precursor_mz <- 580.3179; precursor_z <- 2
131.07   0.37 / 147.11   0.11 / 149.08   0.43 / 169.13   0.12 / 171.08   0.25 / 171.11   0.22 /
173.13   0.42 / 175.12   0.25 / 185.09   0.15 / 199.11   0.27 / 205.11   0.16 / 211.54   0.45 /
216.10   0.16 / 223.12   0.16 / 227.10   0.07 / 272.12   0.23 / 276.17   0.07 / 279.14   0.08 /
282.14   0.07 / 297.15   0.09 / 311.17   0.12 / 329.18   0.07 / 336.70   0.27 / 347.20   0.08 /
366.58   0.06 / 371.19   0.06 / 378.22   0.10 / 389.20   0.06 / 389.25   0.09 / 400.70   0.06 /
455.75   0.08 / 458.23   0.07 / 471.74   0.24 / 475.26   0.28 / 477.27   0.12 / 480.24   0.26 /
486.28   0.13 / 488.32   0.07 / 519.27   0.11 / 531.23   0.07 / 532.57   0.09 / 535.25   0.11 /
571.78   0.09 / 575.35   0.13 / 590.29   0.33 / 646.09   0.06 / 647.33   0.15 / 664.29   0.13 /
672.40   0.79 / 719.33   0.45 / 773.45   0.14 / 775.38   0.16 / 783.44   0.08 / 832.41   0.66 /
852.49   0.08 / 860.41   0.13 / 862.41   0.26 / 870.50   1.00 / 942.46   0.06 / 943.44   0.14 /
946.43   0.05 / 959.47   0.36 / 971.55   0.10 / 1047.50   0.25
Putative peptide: STTPTPSVITR
Confidence: high, 99%
Precursor error: -2.8 ppm | Backbone bonds with an ion: 9 of 10 | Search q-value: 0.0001 | From protein: Zinc finger protein 516 (Znf516, Q7TSH3) | Protein positions: 921-931 | Organism: Mus musculus | Measured neutral mass: 1158.621 Da | Residues whose order the peaks leave open: S1-T2
Identified fragments:
b2-H2O: 171.08
y1: 175.12
b3-H2O: 272.12
y2: 276.17
y6^2: 336.70
y7-H2O^2: 378.22
y3: 389.25
y9-H2O^2: 477.27
y9^2: 486.28
y4: 488.32
y5: 575.35
y6: 672.40
y7: 773.45
y8-H2O: 852.49
y8: 870.50
y9: 971.55
Probably co-isolated: LSQLEDQATR, 2+, precursor 580.80. Ions: b3 329.18, y3 347.20, y4 475.26, y5 590.29, y6 719.33, y7 832.41, y9 1047.50

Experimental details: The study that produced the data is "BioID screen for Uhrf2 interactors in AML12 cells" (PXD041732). This sample is of Mus musculus origin. Sample conditions: strain: AML12; material: hepatocyte cell line cells; genotype: doxycycline-inducible Uhrf2-BioID; treatment: doxycycline + MG-132; dose: doxycycline 10 ug/ml, MG-132 5 uM; medium: DMEM, 10% FBS, 1% penicillin/streptomycin, 50 uM biotin; extract: streptavidin pull-down of biotinylated proteins. The peptides result from digestion with trypsin. Instrument: Q Exactive HF.